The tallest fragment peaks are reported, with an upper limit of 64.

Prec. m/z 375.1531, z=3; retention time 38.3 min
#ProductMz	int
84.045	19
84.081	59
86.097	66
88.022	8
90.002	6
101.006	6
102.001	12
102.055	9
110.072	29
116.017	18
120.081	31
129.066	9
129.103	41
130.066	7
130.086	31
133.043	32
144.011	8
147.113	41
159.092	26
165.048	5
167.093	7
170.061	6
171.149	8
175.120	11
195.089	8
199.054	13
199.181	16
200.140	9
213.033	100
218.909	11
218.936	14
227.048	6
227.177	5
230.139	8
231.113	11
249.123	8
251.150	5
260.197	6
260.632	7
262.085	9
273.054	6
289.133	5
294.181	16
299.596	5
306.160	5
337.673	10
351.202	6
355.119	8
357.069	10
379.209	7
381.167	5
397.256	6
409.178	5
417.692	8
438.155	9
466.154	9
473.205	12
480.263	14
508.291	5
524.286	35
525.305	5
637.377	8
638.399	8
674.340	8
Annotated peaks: 84.045 (imm(E-H2O)), 84.081 (imm(K-NH3)), 102.055 (imm(E)), 110.072 (imm(H)), 120.081 (imm(F)), 129.103 (y1-H2O), 130.086 (y1-NH3), 133.043 (a1), 147.113 (y1), 159.092 (imm(W)), 262.085 (a2), 294.181 (y2), 337.673 (y5²⁺), 355.119 (int C(cam)GH), 381.167 (int GHW), 409.178 (y6-NH3²⁺), 417.692 (y6²⁺), 473.205 (y7-H2O²⁺), 480.263 (y3), 674.340 (y5)
Potential peptides: {"C(cam)EC(cam)GHWFK": "high, 99%"}
Calculated mass: 1122.4375 Da; Mass error: -0.0 ppm; Explained intensity: 44%; Bonds covered: 5 of 7; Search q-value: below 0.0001; Protein match: RH49324p (COX5B, Q86NN8); Position in protein: 140-147; Precursor neutral mass: 1122.437 Da; Order not fixed by the main ion series: C1-E2, G4-H5

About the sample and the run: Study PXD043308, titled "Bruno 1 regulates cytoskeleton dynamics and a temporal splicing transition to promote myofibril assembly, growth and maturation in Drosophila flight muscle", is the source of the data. The origin of the sample is Drosophila melanogaster. The sample: material: flight muscle. Peptides were generated by digestion with trypsin. Instrument: Q Exactive HF; fragmentation: HCD.